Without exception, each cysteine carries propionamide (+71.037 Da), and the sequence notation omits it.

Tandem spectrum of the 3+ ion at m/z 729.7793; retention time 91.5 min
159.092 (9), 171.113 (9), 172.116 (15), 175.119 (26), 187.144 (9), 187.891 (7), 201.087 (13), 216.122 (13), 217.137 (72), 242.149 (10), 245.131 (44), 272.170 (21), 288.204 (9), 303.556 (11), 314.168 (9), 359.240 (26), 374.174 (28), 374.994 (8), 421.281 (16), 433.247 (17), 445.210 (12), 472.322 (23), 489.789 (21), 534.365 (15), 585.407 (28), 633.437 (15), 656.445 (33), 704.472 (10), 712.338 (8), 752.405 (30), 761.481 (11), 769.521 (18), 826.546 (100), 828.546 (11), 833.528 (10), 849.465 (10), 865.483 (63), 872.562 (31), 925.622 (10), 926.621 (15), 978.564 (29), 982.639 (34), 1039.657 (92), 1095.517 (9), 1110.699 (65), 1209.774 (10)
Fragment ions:
y8	826.546
y11	1039.657
a2	217.137
y12	1110.699
b8	865.483
b2	245.131
y10	982.639
y6	656.445
b7	752.405
b9	978.564
b3	374.174
y5	585.407
y1	175.119
y3	359.240
y4	472.322
y7	769.521
PPLL internal	421.281
PPLLL internal	534.365
PPLLLV internal	633.437
EA internal	201.087
b4	445.210
y13	1209.774
GLA internal	242.149
y9	925.622
y2	288.204
VA internal	171.113
LEA internal	314.168
Matches:
1. MLEAPPLLLVAGGVGLALLALR, probability 99%
PTMs: none; Calculated mass: 2186.3225 Da; Backbone bonds with an ion: 18 of 21; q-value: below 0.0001; Species: Bos taurus; Order taken from the database: M1-L2, P5-L7

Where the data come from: The sample comes from Bos taurus. Recorded for this sample: strain: German Holstein; material: kidney cortex and medulla; medium: total mixed ration, 15% crude protein. Proteins were cut into peptides with trypsin. Run on Q Exactive HF.